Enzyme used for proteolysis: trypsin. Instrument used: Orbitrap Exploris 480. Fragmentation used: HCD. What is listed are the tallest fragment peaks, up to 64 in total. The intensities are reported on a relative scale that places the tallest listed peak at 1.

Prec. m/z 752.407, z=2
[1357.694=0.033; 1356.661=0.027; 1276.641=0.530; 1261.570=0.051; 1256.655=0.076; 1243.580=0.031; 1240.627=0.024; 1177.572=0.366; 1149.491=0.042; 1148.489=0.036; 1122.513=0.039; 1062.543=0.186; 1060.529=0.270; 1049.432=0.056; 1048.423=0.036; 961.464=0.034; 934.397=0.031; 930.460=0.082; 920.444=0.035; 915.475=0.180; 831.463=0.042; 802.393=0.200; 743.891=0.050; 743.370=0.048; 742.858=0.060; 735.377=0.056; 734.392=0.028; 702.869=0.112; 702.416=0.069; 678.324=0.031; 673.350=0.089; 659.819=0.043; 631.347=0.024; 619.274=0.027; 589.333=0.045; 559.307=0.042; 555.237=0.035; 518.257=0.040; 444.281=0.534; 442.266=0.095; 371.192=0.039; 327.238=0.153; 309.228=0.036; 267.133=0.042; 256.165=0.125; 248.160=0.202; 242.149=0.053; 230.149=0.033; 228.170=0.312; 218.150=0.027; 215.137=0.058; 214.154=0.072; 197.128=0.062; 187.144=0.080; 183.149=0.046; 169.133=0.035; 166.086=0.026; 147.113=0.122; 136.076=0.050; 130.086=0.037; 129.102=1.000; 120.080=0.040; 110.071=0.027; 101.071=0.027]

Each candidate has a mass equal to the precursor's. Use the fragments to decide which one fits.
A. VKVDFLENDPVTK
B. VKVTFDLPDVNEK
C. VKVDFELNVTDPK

Choose A, VKVDFLENDPVTK.

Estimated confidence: confident, 99%
Matched peaks: Imm-F (120.080), y1-H2O (129.102), y1-NH3 (130.086), y1 (147.113), internal PV-CO (169.133), internal PV (197.128), b2 (228.170), y2-H2O (230.149), y2 (248.160), b3-H2O (309.228), b3 (327.238), b4 (442.266), y4 (444.281), y5 (559.307), b5 (589.333), y6 (673.350), b6 (702.416), y12++ (702.869), precursor-NH3++ (743.891), y7 (802.393), b7 (831.463), y8 (915.475), b9 (1060.529), y9 (1062.543), y10 (1177.572), b11 (1256.655), y11 (1276.641), b12 (1357.694)